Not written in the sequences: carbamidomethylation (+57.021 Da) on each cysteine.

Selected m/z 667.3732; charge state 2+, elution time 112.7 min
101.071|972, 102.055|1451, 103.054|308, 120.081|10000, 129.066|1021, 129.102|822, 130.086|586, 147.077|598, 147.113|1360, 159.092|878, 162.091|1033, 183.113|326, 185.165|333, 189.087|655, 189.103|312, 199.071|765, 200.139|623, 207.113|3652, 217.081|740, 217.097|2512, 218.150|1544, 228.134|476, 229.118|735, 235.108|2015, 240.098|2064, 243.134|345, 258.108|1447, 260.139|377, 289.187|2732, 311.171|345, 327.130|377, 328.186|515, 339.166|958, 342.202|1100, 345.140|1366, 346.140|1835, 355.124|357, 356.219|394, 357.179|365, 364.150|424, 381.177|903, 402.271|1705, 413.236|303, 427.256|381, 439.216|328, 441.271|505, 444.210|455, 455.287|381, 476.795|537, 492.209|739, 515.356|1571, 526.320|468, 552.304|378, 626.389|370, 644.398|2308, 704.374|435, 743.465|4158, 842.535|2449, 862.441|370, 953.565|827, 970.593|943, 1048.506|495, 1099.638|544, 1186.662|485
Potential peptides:
#1 FSEQVVELLAAK (0.99)
Modifications: none
Chemical formula: C61H100N14O19
Monoisotopic mass: 1332.7289 Da
Precursor error: +2.2 ppm
Intensity explained: 86%
Bonds covered: 11 of 11
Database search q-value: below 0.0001
Source protein: Flagellar associated protein (CHLRE_14g614850v5, A0A2K3CXH6)
Location: 495-506
Residues the ladder does not order: none
Peak annotations:
mz,ion
147.113,y1
218.150,y2
289.187,y3
402.271,y4
515.356,y5
644.398,y6
743.465,y7
842.535,y8
970.593,y9
1099.638,y10
1186.662,y11
235.108,b2
364.150,b3
492.209,b4
129.102,y1-H2O
130.086,y1-NH3
200.139,y2-H2O
626.389,y6-H2O
953.565,y9-NH3
476.795,y9-H2O++
217.097,b2-H2O
346.140,b3-H2O
207.113,a2
189.087,internal SE-CO
199.071,internal SE-H2O
217.081,internal SE
228.134,internal QV
229.118,internal VE
240.098,internal EQ-H2O
243.134,internal EL
258.108,internal EQ
327.130,internal SEQ-H2O
328.186,internal VVE
339.166,internal EQV-H2O
342.202,internal VEL
345.140,internal SEQ
356.219,internal ELL
357.179,internal EQV
427.256,internal ELLA
441.271,internal VVEL
444.210,internal SEQV
455.287,internal VELL
101.071,imm. Q
102.055,imm. E
120.081,imm. F

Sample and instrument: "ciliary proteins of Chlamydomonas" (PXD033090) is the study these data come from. Sample species: Chlamydomonas reinhardtii. The sample: strain: 21gr (CC-1690, mt+); genotype: wild type; material: cilia. The sample was digested using trypsin. Acquisition details: instrument Q Exactive HF, fragmentation HCD.